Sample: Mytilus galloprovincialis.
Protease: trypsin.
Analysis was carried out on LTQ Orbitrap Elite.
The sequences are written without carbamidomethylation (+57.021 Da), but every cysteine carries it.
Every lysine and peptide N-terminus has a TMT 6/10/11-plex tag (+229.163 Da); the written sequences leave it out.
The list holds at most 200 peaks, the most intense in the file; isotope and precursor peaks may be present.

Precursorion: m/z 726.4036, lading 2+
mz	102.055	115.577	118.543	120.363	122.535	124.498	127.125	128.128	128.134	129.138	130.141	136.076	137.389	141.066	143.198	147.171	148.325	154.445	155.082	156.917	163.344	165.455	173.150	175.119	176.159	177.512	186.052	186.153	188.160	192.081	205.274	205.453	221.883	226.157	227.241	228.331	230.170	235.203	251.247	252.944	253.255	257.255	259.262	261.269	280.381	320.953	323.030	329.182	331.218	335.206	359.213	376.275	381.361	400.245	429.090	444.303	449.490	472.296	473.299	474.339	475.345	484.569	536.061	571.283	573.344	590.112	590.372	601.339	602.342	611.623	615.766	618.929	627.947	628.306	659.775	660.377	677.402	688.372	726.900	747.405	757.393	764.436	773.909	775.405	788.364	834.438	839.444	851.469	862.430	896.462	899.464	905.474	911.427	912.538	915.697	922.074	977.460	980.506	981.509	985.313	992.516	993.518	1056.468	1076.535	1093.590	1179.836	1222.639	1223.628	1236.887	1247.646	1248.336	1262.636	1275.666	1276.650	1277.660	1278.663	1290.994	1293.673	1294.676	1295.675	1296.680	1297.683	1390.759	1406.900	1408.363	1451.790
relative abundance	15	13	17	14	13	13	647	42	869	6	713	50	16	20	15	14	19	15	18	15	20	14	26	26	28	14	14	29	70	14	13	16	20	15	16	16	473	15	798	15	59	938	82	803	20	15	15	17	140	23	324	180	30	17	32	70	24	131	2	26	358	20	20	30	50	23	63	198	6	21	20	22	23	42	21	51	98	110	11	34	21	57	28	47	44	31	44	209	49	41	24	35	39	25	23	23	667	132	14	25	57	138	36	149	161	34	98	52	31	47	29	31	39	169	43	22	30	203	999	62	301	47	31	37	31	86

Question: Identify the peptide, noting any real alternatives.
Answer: ELESSSDVK
How sure: 99%

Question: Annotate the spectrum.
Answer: 128.134 = reporter ion; 130.141 = reporter ion; 977.460 = b7; 127.125 = reporter ion; 230.170 = tag ion; 475.345 = y2; 359.213 = b1; 851.469 = y6; 601.339 = b3; 376.275 = y1; 1093.590 = y8; 1076.535 = b8; 331.218 = a1; 980.506 = y7; 472.296 = b2; 688.372 = b4; 677.402 = y4; 1451.790 = prec; 444.303 = a2; 590.372 = y3; 764.436 = y5; 660.377 = y4-NH3; 573.344 = a3; 862.430 = b6; 775.405 = b5; 128.128 = reporter ion; 747.405 = y5-NH3; 834.438 = y6-NH3; 757.393 = b5-H2O; 102.055 = immonium E; 981.509 = y7 13C; 602.342 = b3 13C; 129.138 = reporter ion; 473.299 = b2 13C

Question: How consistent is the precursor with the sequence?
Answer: Using the theoretical m/z of 726.4033, one obtains an error of +0.4 ppm.

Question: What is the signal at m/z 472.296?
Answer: The peak at m/z 472.296 is assigned to b2, which represents the first 2 residues (EL), charge 1+.

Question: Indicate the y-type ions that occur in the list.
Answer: y1, y2, y3, y4, y5, y6, y7 and y8.